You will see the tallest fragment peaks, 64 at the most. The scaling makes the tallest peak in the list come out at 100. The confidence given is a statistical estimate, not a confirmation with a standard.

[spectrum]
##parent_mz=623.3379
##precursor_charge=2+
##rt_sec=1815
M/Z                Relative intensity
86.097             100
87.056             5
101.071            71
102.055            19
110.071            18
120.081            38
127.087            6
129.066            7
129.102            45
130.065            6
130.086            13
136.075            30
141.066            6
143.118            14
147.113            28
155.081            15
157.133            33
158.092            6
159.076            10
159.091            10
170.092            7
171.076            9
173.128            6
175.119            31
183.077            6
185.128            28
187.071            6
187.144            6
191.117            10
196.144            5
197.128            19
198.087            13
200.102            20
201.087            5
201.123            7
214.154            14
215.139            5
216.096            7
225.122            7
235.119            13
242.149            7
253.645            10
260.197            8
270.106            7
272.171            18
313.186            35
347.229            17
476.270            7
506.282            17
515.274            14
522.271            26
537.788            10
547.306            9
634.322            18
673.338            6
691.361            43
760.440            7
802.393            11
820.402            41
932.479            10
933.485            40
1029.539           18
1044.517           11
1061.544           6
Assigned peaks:
  147.113 y1+
  260.197 y2+
  347.229 y3+
  476.270 y4+
  547.306 y5+
  691.361 y7+
  820.402 y8+
  933.485 y9+
  1061.544 y10+
  185.128 b2+
  313.186 b3+
  129.102 y1-H2O+
  130.086 y1-NH3+
  802.393 y8-H2O+
  1044.517 y10-NH3+
  522.271 y10-H2O++
  157.133 a2+
  141.066 SA-H2O internal
  159.076 SA internal
  173.128 SI-CO internal
  183.077 AE-H2O internal
  187.071 EG internal
  198.087 GSA-H2O internal
  200.102 AQ internal
  201.087 AE internal
  201.123 SI internal
  214.154 QL-CO internal
  216.096 GSA internal
  242.149 QL internal
  86.097 imm(L/I)
  101.071 imm(Q)
  102.055 imm(E)
Candidate sequences: {"LAQLEGSAESIK": "confident, 99%"}
Elemental formula: C53H92N14O20; Share of listed intensity explained: 63%; Cleavages seen: 9 of 11; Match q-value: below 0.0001; Source protein: AP-2 complex subunit alpha (AP1alpha, B7FY75); Protein positions: 413-424; Species: Phaeodactylum tricornutum; Observed mass: 1244.661 Da

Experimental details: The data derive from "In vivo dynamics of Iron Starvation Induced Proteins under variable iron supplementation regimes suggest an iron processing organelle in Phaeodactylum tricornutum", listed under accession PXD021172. Organism: Phaeodactylum tricornutum. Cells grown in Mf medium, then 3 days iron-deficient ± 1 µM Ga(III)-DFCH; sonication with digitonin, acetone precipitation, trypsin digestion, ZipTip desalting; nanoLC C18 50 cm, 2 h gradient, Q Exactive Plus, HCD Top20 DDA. Sample details: material: cells. Digestion protease: trypsin. The peptides were measured on Q Exactive Plus.